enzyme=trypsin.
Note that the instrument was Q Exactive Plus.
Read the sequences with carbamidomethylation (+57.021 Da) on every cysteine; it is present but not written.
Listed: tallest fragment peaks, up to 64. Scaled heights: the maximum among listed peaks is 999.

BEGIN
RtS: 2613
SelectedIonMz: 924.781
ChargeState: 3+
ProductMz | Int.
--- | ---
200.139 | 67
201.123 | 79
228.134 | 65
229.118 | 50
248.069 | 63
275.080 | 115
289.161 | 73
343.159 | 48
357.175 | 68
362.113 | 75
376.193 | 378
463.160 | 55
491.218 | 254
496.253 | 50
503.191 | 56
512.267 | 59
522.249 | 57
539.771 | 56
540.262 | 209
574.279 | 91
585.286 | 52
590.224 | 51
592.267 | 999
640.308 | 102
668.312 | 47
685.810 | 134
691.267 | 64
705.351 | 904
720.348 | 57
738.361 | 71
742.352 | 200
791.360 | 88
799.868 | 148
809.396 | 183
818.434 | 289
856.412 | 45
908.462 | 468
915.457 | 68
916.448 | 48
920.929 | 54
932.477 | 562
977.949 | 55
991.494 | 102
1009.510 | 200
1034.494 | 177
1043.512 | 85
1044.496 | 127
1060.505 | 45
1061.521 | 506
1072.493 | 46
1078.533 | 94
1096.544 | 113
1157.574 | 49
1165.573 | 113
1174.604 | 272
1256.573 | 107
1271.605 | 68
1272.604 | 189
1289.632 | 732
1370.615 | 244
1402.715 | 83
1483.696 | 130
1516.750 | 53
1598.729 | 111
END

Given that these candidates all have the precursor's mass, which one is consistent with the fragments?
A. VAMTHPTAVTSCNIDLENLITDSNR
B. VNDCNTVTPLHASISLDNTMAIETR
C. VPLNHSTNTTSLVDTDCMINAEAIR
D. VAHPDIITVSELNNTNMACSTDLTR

Chosen: A (VAMTHPTAVTSCNIDLENLITDSNR). Looking at matched b and y ions, we get 29 for A, 0 for B, 0 for C and 0 for D.

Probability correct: 99%
Peak identities:
m/z 200.139: int(NI-CO)
m/z 201.123: int(VT)
m/z 228.134: int(NI)
m/z 229.118: int(ID)
m/z 248.069: int(SC)
m/z 275.080: int(CN)
m/z 289.161: y2
m/z 343.159: int(NID)
m/z 357.175: int(LEN)
m/z 362.113: int(SCN)
m/z 376.193: y3
m/z 463.160: int(TSCN)
m/z 491.218: y4
m/z 496.253: b10-H2O++
m/z 503.191: int(CNID)
m/z 512.267: a5
m/z 522.249: b5-H2O
m/z 539.771: b11-H2O++
m/z 540.262: b5
m/z 592.267: y5
m/z 685.810: b13++
m/z 705.351: y6
m/z 720.348: b7-H2O
m/z 738.361: b7
m/z 742.352: b14++
m/z 791.360: b15-NH3++
m/z 799.868: b15++
m/z 809.396: b8
m/z 818.434: y7
m/z 856.412: b16++
m/z 908.462: b9
m/z 915.457: y8-NH3
m/z 920.929: b17++
m/z 932.477: y8
m/z 977.949: b18++
m/z 991.494: b10-H2O
m/z 1009.510: b10
m/z 1034.494: b19++
m/z 1043.512: y9-H2O
m/z 1044.496: y9-NH3
m/z 1061.521: y9
m/z 1078.533: b11-H2O
m/z 1096.544: b11
m/z 1157.574: y10-NH3
m/z 1174.604: y10
m/z 1256.573: b12
m/z 1272.604: y11-NH3
m/z 1289.632: y11
m/z 1370.615: b13
m/z 1402.715: y12
m/z 1483.696: b14
m/z 1516.750: y13
m/z 1598.729: b15